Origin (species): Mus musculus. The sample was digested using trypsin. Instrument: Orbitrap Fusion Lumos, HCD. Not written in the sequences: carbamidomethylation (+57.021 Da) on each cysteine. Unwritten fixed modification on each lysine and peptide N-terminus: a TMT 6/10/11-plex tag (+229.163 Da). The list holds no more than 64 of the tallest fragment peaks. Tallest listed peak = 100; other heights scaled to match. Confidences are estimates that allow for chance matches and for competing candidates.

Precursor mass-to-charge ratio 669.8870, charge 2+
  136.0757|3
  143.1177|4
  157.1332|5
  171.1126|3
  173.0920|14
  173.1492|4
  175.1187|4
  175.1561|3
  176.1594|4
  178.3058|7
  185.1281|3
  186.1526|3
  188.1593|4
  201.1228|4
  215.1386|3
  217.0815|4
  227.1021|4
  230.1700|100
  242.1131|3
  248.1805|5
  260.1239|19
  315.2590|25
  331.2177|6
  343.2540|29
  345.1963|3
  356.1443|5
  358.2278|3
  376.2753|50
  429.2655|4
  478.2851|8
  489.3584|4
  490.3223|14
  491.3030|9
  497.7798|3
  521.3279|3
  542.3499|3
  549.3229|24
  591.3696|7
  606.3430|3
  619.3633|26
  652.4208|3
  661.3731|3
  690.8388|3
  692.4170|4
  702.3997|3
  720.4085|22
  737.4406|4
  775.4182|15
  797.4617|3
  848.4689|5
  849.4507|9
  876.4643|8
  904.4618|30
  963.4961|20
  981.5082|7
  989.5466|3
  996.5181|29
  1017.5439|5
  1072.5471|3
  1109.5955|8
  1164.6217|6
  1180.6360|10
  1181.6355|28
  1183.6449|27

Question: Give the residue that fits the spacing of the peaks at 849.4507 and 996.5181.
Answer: The match is phenylalanine (F): gap 147.0674, residue mass 147.0684.

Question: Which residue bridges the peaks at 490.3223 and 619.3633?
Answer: The spacing comes out at 129.0410. That corresponds to glutamate (E), residue mass 129.0426.

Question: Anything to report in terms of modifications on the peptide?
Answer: No, nothing to report.

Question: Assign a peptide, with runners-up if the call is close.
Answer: IFETQDK (confidence 98%)

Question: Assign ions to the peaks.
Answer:
376.28: y1 +K
491.30: y2 +D
849.45: y5 +ETQ
996.52: y6 +F
343.25: b1 +I
490.32: b2 +F
619.36: b3 +E
720.41: b4 +T
848.47: b5 +Q
963.50: b6 +D
702.40: b4-H2O
315.26: a1
591.37: a3
692.42: a4
661.37: prec-NH3(2+)
230.17: whole tag

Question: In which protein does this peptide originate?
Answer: Hypoxia up-regulated protein 1 (Hyou1, Q9JKR6), residues 747 to 753.